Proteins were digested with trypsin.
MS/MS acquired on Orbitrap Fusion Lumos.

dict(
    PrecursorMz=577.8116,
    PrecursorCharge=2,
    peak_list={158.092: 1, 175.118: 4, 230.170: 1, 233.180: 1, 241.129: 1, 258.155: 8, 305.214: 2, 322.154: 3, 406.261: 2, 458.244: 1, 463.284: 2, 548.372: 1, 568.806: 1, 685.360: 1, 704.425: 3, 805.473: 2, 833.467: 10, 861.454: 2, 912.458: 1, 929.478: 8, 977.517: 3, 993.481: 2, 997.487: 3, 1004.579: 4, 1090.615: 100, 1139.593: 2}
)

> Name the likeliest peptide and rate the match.
1. [+304.2071]-TGIQEM[+15.9949]R | very high

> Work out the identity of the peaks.
175.118	y1
322.154	y2
406.261	b1
463.284	b2
704.425	b4
833.467	b5
158.092	y1-17
258.155	y2-64
685.360	y6-64
548.372	a3
805.473	a5
568.806	parent-18(2+)
305.214	intact tag

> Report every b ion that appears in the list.
b1, b2, b4 and b5.

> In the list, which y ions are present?
y1 and y2.

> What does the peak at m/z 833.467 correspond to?
m/z: 833.467 | Ion: b5 | Description: the first 5 residues (TGIQE), charge 1+